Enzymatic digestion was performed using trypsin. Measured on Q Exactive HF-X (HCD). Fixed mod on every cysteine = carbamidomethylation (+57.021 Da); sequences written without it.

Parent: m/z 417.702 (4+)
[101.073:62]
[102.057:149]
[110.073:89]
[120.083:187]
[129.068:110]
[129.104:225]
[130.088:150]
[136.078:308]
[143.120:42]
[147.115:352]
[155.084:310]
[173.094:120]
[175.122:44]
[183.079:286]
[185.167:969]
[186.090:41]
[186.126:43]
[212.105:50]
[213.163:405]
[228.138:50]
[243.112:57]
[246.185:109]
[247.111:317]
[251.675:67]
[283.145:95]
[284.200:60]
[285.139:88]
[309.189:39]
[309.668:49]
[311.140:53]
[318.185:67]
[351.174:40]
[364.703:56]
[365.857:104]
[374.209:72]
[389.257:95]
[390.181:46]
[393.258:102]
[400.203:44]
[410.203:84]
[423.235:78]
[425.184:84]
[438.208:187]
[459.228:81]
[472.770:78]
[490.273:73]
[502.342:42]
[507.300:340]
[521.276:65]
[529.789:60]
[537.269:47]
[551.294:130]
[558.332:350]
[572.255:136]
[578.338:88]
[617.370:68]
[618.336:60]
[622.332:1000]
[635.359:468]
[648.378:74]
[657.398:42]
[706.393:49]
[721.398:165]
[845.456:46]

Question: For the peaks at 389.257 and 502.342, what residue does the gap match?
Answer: With a residue mass of 113.084, leucine or isoleucine (L/I) matches the gap of 113.085.

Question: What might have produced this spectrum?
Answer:
- EYFHETDEDINKK	99%

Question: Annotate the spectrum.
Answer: 102.057 is a(1), 110.073 is imm. H, 120.083 is imm. F, 129.104 is y(1)-H2O, 130.088 is y(1)-NH3, 136.078 is imm. Y, 147.115 is y(1), 251.675 is y(4)^2+, 309.189 is y(5)^2+, 364.703 is y(6)-H2O^2+, 389.257 is y(3), 410.203 is y(10)^3+, 459.228 is y(11)^3+, 502.342 is y(4), 537.269 is y(9)-H2O^2+, 617.370 is y(5)
Likely interfering peptide: EAGANFVK [z=2] - 246.185 is y(2), 393.258 is y(3), 507.300 is y(4), 578.338 is y(5), 635.359 is y(6)